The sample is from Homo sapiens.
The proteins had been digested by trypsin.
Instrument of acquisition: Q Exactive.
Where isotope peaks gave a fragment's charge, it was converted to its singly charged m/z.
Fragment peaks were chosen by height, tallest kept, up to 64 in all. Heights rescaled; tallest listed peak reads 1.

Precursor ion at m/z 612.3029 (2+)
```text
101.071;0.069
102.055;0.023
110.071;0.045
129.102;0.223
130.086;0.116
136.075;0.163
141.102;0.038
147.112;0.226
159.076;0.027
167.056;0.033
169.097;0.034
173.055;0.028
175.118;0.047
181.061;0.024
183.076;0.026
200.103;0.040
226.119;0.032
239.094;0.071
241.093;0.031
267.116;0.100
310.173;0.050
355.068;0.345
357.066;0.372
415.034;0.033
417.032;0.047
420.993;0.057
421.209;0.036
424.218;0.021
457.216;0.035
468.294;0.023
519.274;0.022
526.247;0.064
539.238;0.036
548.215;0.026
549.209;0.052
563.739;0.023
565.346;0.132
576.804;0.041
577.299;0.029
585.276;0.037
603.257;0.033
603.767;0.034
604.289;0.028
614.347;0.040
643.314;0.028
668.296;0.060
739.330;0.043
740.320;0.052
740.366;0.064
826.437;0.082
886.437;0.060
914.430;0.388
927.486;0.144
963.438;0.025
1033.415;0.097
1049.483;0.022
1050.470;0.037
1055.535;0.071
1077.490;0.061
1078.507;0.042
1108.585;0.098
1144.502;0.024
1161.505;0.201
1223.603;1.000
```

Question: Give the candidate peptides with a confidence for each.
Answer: {"DANRQISEYK": 0.99}

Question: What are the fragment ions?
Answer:
101.071 → imm(Q)
102.055 → imm(E)
129.102 → y1-H2O
130.086 → y1-NH3
136.075 → imm(Y)
147.112 → y1
159.076 → a2
310.173 → y2
421.209 → y3-H2O
457.216 → b4
519.274 → y8++
526.247 → y4
585.276 → b5
886.437 → a8
914.430 → b8
1077.490 → b9
1108.585 → y9
1223.603 → precursor

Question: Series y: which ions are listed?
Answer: y1, y2, y4, y8 and y9.

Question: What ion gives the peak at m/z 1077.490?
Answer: mz=1077.490; ion=b9; description=the first 9 residues (DANRQISEY), charge 1+

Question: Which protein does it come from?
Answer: Leucine-rich repeat flightless-interacting protein 2 (LRRFIP2, Q9Y608), residues 625 to 634.